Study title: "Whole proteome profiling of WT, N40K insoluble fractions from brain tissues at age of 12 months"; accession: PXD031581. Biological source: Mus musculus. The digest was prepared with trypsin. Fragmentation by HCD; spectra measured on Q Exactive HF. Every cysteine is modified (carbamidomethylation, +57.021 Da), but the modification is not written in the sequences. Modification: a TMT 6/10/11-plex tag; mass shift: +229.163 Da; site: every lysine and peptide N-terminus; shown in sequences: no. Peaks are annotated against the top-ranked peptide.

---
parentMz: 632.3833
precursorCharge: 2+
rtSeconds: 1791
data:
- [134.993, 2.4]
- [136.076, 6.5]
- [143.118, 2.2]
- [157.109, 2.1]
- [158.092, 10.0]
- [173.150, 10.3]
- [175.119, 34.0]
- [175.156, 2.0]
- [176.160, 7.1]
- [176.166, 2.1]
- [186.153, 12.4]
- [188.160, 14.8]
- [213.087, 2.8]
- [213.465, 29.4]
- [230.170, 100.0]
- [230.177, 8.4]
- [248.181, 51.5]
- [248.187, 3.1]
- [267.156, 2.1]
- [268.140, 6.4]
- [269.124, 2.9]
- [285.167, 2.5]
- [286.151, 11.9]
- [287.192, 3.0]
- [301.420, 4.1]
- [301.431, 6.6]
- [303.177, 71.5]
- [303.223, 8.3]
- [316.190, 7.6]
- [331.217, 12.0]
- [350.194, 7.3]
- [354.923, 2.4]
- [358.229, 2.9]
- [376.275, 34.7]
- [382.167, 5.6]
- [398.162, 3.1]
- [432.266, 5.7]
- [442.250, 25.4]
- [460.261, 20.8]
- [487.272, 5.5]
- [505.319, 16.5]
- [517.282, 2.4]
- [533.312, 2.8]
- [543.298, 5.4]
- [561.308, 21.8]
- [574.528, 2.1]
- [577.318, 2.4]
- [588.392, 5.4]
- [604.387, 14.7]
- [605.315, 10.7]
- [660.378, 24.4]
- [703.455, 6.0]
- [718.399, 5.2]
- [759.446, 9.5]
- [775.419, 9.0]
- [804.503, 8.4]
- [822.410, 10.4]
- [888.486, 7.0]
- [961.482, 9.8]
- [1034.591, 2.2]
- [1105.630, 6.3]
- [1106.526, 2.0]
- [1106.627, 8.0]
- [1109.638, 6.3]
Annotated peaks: 376.28: y1 +K, 505.32: y2 +E, 604.39: y3 +V, 703.46: y4 +V, 804.50: y5 +T, 331.22: b1 +T, 460.26: b2 +E, 561.31: b3 +T, 660.38: b4 +V, 759.45: b5 +V, 888.49: b6 +E, 442.25: b2-H2O, 543.30: b3-H2O, 303.22: a1, 432.27: a2, 533.31: a3, 230.17: whole tag
Plausible peptides: {"TETVVEK": "secure"}
PTMs: only the fixed ones | Elemental formula: C50[13C]8H100N10[15N]2O18 | Error: +2.6 ppm | Bonds covered: 6 of 6 | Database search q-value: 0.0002 | Protein's organism: Mus musculus
Likely also present: PDYLGADQR (2+), giving 175.12: y1, 303.18: y2, 605.32: b3, 718.40: b4, 775.42: b5, 822.41: y7, 961.48: b7